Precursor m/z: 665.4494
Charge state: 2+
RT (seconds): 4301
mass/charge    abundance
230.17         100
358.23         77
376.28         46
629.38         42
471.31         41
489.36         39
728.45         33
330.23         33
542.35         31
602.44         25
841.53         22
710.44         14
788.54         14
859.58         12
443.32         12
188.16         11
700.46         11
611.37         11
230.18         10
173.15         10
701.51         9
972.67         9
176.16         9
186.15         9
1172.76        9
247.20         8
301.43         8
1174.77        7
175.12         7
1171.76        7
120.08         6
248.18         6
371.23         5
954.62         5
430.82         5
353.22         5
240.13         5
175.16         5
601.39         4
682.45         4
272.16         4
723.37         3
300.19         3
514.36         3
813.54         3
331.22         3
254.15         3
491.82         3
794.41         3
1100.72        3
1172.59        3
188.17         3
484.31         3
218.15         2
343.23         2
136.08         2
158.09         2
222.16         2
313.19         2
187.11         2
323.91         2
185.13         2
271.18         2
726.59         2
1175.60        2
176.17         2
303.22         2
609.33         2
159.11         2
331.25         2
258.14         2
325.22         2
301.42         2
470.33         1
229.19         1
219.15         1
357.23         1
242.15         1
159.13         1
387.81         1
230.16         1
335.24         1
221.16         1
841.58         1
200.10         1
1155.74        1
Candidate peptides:
1) [TMT6plex]-QLASVILK[TMT6plex] (confidence 0.99)
Formula: C56[13C]8H114N12[15N]2O15
Theoretical neutral mass: 1328.8797 Da
Error: +3.4 ppm
Explained intensity: 76%
Source protein: Importin-9 (Ipo9, Q91YE6)
Observed mass: 1328.884 Da
Fragment ions:
ion	m/z
whole tag	230.17
b1	358.23
y1	376.28
b4	629.38
b2	471.31
y2	489.36
b5	728.45
a1	330.23
b3	542.35
y3	602.44
b6	841.53
b5-H2O	710.44
y5	788.54
y6	859.58
a2	443.32
a5	700.46
b4-H2O	611.37
y4	701.51
y7	972.67
internal-LASV	371.23
b7	954.62
internal-ASV-H2O	240.13
a4	601.39
internal-LAS	272.16
internal-SVI	300.19
a3	514.36
a6	813.54
internal-LAS-H2O	254.15
internal-SV	187.11
internal-LA	185.13
internal-SV-CO	159.11
internal-ASV	258.14
y6-H2O	841.58

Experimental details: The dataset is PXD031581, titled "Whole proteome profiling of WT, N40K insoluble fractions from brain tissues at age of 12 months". In terms of species, the sample is from Mus musculus. Sample conditions: run type: fraction series; material: hippocampus; time: 12 months of age; extract: RIPA-insoluble fraction (8 M urea, 2% SDS); tmt mix: wild type and N40K transgenic; fraction: 34. Peptides were produced with trypsin as the protease. Instrument and fragmentation method: Q Exactive HF, HCD.